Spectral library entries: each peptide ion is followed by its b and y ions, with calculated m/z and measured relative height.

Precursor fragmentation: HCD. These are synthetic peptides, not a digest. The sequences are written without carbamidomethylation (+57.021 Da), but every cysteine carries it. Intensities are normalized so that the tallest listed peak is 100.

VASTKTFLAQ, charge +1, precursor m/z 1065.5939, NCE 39
ion 147.076: 29 y(1),
ion 171.113: 100 b(2),
ion 218.114: 22 y(2),
ion 258.145: 29 b(3),
ion 331.198: 13 y(3),
ion 359.193: 13 b(4),
ion 487.287: 19 b(5),
ion 588.335: 46 b(6),
ion 707.409: 17 y(6),
ion 735.404: 12 b(7)

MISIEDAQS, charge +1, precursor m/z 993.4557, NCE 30
ion 234.108: 26 y(2),
ion 245.132: 82 b(2),
ion 332.164: 100 b(3),
ion 445.248: 14 b(4),
ion 574.291: 20 b(5),
ion 689.317: 24 b(6),
ion 760.355: 16 b(7)

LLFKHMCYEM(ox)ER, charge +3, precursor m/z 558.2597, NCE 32
ion 175.119: 23 y(1),
ion 227.175: 28 b(2),
ion 304.162: 4 y(2),
ion 320.202: 1 b(5) 2+,
ion 451.197: 9 y(3),
ion 465.738: 5 b(7) 2+,
ion 517.691: 3 y(7) 2+,
ion 580.240: 17 y(4),
ion 586.220: 88 y(8) 2+,
ion 639.398: 2 b(5),
ion 650.268: 29 y(9) 2+,
ion 723.802: 100 y(10) 2+,
ion 743.303: 20 y(5),
ion 770.438: 3 b(6),
ion 780.344: 32 y(11) 2+,
ion 903.333: 26 y(6),
ion 1034.374: 29 y(7),
ion 1171.433: 19 y(8),
ion 1299.528: 2 y(9)

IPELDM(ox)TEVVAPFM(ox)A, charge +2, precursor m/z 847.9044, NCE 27
ion 211.144: 2 b(2),
ion 237.090: 32 y(2),
ion 340.187: 2 b(3),
ion 384.159: 9 y(3),
ion 481.212: 100 y(4),
ion 552.249: 27 y(5),
ion 568.298: 1 b(5),
ion 651.317: 1 y(6),
ion 715.333: 3 b(6),
ion 816.381: 6 b(7),
ion 945.423: 9 b(8),
ion 1044.492: 15 b(9),
ion 1143.560: 17 b(10),
ion 1214.597: 26 b(11),
ion 1458.719: 1 b(13)

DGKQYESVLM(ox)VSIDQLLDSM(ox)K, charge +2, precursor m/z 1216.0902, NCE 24
ion 381.180: 100 y(3),
ion 1158.577: 100 y(20) 2+,
ion 1165.577: 100 y(10),
ion 1266.604: 100 b(11)